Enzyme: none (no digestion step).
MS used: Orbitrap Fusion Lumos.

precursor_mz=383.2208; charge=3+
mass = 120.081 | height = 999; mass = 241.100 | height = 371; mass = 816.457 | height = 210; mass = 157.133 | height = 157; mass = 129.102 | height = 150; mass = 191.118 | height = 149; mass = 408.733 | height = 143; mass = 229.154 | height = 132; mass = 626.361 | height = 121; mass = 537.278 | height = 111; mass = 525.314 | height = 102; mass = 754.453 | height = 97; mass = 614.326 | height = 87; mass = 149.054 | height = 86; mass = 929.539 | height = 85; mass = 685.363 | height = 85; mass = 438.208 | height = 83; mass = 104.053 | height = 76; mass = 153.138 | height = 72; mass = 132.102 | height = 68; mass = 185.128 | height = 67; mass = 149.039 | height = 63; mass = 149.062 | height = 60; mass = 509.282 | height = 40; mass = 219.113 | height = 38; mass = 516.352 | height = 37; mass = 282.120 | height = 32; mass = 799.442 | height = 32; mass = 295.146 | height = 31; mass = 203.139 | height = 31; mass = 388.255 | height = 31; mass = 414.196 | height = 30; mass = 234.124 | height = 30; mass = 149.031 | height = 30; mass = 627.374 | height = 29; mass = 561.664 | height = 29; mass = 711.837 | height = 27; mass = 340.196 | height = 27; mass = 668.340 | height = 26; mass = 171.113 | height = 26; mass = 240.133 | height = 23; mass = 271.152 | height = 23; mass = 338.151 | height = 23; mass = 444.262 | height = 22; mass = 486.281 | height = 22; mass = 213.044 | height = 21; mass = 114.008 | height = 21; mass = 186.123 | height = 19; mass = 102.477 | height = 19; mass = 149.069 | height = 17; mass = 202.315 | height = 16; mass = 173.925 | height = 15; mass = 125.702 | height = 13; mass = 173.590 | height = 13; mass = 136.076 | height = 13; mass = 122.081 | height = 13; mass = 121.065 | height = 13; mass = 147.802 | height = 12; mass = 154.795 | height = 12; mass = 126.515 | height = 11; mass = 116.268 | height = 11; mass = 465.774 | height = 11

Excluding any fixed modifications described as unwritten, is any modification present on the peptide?
No modification to report.

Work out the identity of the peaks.
132.10,y1 +L
203.14,y2 +A
388.26,y4 +GK
516.35,y5 +K
816.46,y8 +GNE
408.73,y8^2
929.54,y9 +L
219.11,b2 +FA
185.13,y2-18
191.12,a2
171.11,int. LG
186.12,int. KG
414.20,int. LGNE
120.08,F immonium

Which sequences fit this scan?
FALGNEKGKAL [0.99]

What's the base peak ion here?
It is F immonium at m/z 120.081: the immonium ion of phenylalanine.

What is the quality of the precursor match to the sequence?
The deviation from the calculated m/z of 383.2205 is +0.8 ppm.

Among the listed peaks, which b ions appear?
b2.

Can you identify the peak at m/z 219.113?
The peak at m/z 219.113 is the ion b2, which here means the first 2 residues (FA), charge 1+.